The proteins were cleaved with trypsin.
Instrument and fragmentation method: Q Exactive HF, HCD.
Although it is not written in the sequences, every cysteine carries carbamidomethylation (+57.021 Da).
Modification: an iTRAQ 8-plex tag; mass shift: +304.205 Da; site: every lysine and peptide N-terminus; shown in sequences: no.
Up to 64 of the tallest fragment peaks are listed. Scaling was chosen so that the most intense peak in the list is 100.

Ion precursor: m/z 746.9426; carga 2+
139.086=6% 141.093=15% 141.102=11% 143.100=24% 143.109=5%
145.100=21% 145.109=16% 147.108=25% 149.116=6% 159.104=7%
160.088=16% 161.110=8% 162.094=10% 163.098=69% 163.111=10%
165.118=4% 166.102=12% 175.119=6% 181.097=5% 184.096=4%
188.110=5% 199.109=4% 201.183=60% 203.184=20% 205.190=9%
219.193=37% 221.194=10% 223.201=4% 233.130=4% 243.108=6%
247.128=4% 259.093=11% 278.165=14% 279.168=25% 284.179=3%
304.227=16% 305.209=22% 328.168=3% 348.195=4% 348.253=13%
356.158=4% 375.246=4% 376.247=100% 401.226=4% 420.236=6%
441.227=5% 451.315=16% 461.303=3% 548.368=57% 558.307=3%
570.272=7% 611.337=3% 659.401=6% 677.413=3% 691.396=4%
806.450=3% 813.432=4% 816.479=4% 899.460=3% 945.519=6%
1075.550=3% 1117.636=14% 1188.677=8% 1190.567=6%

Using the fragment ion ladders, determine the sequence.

The neutral mass calculated from the precursor m/z 746.9426 and charge 2+ is 1491.871 Da.

y series, read from the C-terminus, beginning at water plus a proton (19.018):
y1 451.315: +432.297 = K(+304.21)
y2 548.368: +97.053 = P
y3 677.413: +129.045 = E
y4 806.450: +129.037 = E
y 1117.636: +311.186 = residues left unassigned
Going from the last y ion to the whole peptide (MH+): 375.24 = A with the terminal +304.21

From the N-terminus, the b series, with one proton (1.007) as its origin:
b1 376.247: +375.240 = A with the terminal +304.21
b 816.479: +440.232 = residues left unassigned
b 945.519: +129.040 = E
Interval from the last b ion to the full peptide (MH+ less H2O): 529.35 = a gap that may be K(+304.21) + P (this step gives no order)

These steps get as far as A<gap 311.186>EEPK, leaving the gaps open.

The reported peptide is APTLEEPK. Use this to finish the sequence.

PTL weighs 311.185, for the gap of 311.186.
Peptide mass: 1491.876 Da (calculated).

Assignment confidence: firm
Assignments: intact tag 305.209, a1 348.253, b1 376.247, y1 451.315, y2 548.368, internal PTLEE 570.272, y3-H2O 659.401, y3 677.413, y4 806.450, b5 816.479, b6 945.519, y7 1117.636